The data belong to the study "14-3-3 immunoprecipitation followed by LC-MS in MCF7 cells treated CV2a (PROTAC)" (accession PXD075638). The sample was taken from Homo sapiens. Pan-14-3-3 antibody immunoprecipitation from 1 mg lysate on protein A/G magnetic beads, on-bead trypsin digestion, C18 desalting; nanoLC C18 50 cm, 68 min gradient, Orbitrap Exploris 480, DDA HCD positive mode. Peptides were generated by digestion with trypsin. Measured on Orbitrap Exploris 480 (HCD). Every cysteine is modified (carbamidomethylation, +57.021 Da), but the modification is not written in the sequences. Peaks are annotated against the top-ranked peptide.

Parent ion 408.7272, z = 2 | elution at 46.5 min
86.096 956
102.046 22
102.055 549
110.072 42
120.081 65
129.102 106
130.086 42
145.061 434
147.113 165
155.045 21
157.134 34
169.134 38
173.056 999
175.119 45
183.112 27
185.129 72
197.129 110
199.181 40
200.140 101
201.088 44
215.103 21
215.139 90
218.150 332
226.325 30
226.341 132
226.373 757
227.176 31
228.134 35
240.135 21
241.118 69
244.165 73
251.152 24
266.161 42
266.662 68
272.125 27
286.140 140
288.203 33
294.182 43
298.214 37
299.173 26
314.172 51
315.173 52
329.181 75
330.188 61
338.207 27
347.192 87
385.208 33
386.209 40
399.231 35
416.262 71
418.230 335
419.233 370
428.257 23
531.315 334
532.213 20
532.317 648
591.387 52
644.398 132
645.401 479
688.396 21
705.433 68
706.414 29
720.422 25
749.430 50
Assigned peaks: 147.113: y1 +K | 218.150: y2 +A | 347.192: y3 +E | 418.230: y4 +A | 531.315: y5 +L | 266.161: y5(2+) | 644.398: y6 +L | 173.056: b1 +(+43.01)-E | 286.140: b2 +L | 129.102: y1-H2O | 130.086: y1-NH3 | 200.140: y2-H2O | 329.181: y3-H2O | 145.061: a1 | 157.134: internal LA-CO | 185.129: internal LA | 199.181: internal LL-CO | 201.088: internal AE | 227.176: internal LL | 272.125: internal AEA | 298.214: internal LLA | 314.172: internal LAE | 385.208: internal LAEA | 86.096: Imm-L/I | 102.055: Imm-E
Top candidate: (+43.01)-ELLAEAK (45%) or (+43.01)-EILAEAK (45%)